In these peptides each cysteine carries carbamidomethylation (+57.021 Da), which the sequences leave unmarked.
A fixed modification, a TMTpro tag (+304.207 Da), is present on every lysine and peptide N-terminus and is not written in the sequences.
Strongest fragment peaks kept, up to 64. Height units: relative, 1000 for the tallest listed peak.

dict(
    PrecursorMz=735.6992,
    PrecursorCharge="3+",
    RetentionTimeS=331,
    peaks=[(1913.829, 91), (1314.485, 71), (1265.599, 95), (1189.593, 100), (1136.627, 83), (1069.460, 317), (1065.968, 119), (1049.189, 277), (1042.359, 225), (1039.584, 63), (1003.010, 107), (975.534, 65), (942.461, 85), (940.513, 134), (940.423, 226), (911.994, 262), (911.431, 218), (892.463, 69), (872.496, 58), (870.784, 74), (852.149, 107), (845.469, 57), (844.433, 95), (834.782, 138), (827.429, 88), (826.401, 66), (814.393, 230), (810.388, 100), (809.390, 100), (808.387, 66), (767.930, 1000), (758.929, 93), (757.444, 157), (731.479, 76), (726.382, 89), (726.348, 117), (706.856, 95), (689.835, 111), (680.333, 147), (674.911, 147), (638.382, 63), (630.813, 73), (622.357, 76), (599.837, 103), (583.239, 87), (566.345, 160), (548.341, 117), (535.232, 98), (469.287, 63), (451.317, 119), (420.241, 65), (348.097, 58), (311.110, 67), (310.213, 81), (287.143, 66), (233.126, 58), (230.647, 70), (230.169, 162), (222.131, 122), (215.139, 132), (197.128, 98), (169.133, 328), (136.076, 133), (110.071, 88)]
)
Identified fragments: y1 at 451.317, y2 at 566.345, y3 at 726.382, y4 at 827.429, y5 at 940.513, y6 at 1039.584, y7 at 1136.627, b3 at 680.333, b4 at 809.390, b5 at 940.423, b6 at 1069.460, b8 at 1265.599, y2-H2O at 548.341, y4-NH3 at 810.388, int PVI at 310.213
Putative peptide: CSQEMEPVITCDK - high, 99%
Formula: C79[13C]14H155N19[15N]4O31S3; Precursor mass error: -0.7 ppm; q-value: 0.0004; Species: Homo sapiens; Neutral mass: 2204.076 Da; Order not shown by the fragments: C1-Q3

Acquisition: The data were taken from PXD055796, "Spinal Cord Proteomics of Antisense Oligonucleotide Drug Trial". The analysed material came from Homo sapiens. The protease here was trypsin. Recorded with HCD fragmentation (instrument: Orbitrap Astral).